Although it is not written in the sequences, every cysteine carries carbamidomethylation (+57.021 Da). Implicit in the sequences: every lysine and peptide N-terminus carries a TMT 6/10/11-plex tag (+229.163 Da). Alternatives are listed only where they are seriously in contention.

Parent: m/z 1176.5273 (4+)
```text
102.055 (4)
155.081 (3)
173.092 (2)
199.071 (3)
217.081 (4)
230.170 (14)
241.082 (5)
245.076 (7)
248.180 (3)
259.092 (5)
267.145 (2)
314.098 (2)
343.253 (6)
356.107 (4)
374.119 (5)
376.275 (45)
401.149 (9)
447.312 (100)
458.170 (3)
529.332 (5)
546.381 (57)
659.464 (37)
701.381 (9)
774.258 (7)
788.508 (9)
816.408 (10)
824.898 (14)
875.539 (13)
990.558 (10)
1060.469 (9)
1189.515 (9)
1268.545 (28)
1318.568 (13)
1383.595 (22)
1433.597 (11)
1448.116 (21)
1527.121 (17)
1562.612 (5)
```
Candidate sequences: {"LWGDDDEEEDEEEEDNKTEETGPGMDEEDSELVAK at M+2": "secure"}
Formula: C186[13C]12H301N42[15N]3O84S
Explained intensity: 93%
Bond coverage: 20 of 34
Taxon: Homo sapiens
Precursor neutral mass: 4702.080 Da (M+2 peak)
Ion assignments: 376.275 is y1, 447.312 is y2, 546.381 is y3, 659.464 is y4, 788.508 is y5, 875.539 is y6, 990.558 is y7, 824.898 is y13 2+, 343.253 is b1, 529.332 is b2, 701.381 is b4, 816.408 is b5, 1060.469 is b7, 1189.515 is b8, 1318.568 is b9, 1433.597 is b10, 1562.612 is b11, 1268.545 is b17 2+, 1383.595 is b19 2+, 1448.116 is b20 2+, 155.081 is internal GP, 199.071 is internal SE-H2O, 217.081 is internal SE, 241.082 is internal EE-H2O, 245.076 is internal DE, 259.092 is internal EE, 356.107 is internal DEE-H2O, 374.119 is internal DEE, 401.149 is internal PGMD, 102.055 is E immonium, 230.170 is cleaved tag

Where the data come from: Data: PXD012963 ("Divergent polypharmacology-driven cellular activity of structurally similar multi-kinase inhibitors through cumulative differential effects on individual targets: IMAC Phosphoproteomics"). The material is from Homo sapiens. Sample details: strain: NCI-H1155; material: cells; health: lung cancer cell line; dose: 1 µM; time: 3 h; extract: IMAC phosphopeptide enrichment; tmt channels: DMSO vehicle, foretinib, cabozantinib (duplicates each). Digestion of the proteins employed trypsin. Mass spectrometer: Q Exactive.